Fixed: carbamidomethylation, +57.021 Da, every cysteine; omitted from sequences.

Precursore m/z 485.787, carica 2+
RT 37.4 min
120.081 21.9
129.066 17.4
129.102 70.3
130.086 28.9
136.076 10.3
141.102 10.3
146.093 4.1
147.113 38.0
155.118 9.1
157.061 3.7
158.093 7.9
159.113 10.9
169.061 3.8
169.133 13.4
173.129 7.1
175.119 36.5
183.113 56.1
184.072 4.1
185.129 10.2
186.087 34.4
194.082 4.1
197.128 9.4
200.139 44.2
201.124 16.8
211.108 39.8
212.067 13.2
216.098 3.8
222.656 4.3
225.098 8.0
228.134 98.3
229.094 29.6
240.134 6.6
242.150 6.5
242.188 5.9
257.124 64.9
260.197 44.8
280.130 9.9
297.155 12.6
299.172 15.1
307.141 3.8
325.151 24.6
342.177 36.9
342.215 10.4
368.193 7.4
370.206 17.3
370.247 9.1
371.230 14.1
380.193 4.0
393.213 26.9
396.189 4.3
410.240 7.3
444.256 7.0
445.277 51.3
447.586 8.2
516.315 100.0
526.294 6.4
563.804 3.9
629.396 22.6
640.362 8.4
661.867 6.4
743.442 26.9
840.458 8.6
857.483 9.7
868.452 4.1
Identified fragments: AG internal at 129.066; y(1)-H2O at 129.102; y(1)-NH3 at 130.086; y(1) at 147.113; GQ-CO internal at 158.093; IA internal at 185.129; GQ internal at 186.087; a(2) at 200.139; b(2)-NH3 at 211.108; b(2) at 228.134; NN internal at 229.094; QI internal at 242.150; y(2)-H2O at 242.188; AGQ internal at 257.124; y(2) at 260.197; NIA internal at 299.172; b(3)-NH3 at 325.151; b(3) at 342.177; IAGQ internal at 370.206; y(3)-H2O at 370.247; y(3)-NH3 at 371.230; y(4) at 445.277; y(5) at 516.315; b(5) at 526.294; y(6) at 629.396; y(7) at 743.442; y(8)-NH3 at 840.458; y(8) at 857.483
Candidate sequences:
1. LNNIAGQIK: 0.99
PTMs: none
Theoretical neutral mass: 969.5607 Da
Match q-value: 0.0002
Protein match: TIGR03545 family protein (TDE_1580, Q73MC9)
Protein's organism: Treponema denticola
Measured neutral mass: 969.559 Da
Order taken from the database: G6-Q7

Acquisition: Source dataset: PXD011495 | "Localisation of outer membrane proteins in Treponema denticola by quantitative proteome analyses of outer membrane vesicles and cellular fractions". The sample was prepared from Treponema denticola ATCC 35405. Sample details: strain: ATCC 35405. The protein sample was treated with trypsin for digestion. Instrument | Q Exactive.